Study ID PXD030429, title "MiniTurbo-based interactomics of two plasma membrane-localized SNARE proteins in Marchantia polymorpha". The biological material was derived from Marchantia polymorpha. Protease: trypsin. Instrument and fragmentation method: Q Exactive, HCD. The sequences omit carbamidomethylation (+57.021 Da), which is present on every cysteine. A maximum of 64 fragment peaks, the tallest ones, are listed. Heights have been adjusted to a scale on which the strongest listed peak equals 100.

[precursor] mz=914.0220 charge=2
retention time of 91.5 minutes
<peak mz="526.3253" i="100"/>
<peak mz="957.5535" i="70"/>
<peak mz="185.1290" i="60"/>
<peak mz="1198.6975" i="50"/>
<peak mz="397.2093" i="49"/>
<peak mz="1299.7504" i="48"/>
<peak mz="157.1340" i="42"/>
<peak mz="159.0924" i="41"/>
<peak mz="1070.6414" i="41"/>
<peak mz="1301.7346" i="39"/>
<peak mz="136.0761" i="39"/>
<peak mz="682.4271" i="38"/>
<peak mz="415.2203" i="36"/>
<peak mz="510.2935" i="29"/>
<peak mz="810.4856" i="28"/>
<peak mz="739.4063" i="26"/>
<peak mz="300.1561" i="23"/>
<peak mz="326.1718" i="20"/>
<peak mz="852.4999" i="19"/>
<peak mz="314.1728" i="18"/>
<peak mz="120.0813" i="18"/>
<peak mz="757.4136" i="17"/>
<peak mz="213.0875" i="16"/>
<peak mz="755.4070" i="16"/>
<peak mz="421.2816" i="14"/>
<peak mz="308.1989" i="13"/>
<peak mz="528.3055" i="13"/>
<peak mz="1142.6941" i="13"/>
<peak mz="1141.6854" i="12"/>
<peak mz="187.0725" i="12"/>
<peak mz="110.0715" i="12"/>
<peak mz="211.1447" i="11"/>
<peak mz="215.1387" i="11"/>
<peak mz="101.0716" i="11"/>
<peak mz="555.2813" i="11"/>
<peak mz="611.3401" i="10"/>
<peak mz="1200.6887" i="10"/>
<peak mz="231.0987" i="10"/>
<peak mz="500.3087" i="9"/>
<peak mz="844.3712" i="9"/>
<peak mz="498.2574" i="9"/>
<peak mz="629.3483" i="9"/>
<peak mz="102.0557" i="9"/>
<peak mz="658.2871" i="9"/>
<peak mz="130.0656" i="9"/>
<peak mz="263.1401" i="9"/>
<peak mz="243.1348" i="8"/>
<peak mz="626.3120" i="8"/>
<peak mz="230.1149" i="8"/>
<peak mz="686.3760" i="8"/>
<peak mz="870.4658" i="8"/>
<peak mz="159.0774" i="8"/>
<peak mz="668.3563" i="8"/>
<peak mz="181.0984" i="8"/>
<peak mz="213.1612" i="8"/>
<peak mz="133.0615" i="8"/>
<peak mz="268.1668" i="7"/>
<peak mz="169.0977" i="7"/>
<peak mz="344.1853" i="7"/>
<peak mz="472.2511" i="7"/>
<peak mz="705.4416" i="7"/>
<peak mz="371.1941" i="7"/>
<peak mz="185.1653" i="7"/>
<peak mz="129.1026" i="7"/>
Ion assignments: Q immonium 101.0716, E immonium 102.0557, F immonium 120.0813, a(2) 157.1340, TG internal 159.0774, b(2) 185.1290, PL internal 211.1447, ET-H2O internal 213.0875, TL internal 215.1387, TGA internal 230.1149, ET internal 231.0987, IE internal 243.1348, PPL internal 308.1989, b(3) 314.1728, IET-H2O internal 326.1718, IET internal 344.1853, b(4)-H2O 397.2093, b(4) 415.2203, PPLI internal 421.2816, a(5) 500.3087, b(5)-H2O 510.2935, y(5) 526.3253, b(5) 528.3055, b(6)-H2O 611.3401, b(6) 629.3483, y(6) 682.4271, b(7) 686.3760, b(8)-H2O 739.4063, b(8) 757.4136, y(7) 810.4856, b(16)-H2O++ 852.4999, y(8) 957.5535, y(9) 1070.6414, y(10) 1141.6854, y(10) M+1 1142.6941, y(11) 1198.6975, y(12) 1299.7504, b(12) 1301.7346
Proposed sequence: AIETLTGALFQRPPLIS (confidence 99%)
Theoretical neutral mass: 1826.0302 Da | Mass error: -0.4 ppm | Share of listed intensity explained: 76% | Bonds covered: 11 of 16 | Cleavage: one end was not made by the enzyme